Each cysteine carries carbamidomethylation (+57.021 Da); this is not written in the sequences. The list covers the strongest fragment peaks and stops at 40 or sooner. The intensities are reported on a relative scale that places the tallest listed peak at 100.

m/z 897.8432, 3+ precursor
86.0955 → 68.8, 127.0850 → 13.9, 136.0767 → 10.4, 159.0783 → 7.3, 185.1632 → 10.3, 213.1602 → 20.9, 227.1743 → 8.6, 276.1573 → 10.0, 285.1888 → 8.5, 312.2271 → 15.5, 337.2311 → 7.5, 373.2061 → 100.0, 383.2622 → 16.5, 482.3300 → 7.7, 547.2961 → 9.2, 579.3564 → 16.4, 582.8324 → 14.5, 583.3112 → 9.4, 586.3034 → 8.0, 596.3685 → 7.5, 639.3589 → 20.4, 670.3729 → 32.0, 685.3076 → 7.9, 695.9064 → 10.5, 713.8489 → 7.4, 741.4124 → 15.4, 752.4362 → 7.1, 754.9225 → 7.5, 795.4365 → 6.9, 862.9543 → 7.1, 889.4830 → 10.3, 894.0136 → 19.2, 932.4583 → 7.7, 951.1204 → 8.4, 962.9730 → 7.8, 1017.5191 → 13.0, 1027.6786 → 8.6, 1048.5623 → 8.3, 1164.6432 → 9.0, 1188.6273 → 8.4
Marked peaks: {"y2": 276.1573, "y3": 373.2061, "y6": 670.3729, "y7": 741.4124, "y9": 1017.5191, "y10": 1188.6273, "y19++": 1048.5623, "b2": 213.1602, "b3": 312.2271, "b5": 482.3300, "b6": 596.3685, "b12": 1164.6432, "y10-NH3++": 586.3034, "b6-NH3": 579.3564, "b17-NH3++": 894.0136, "a2": 185.1632, "int(LI)": 227.1743, "int(LK[Carbamyl])": 285.1888, "int(LVVA)": 383.2622, "immonium L/I": 86.0955}
Ranked matches:
- VLVVANPANTNALILK[Carbamyl]EFAPSIPEK (low, 40%)
Precursor neutral mass: 2690.508 Da

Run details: Material from Morus alba was analysed. The digestion used trypsin. MS2 spectra: CID, acquired on 6550 iFunnel Q-TOF LC/MS.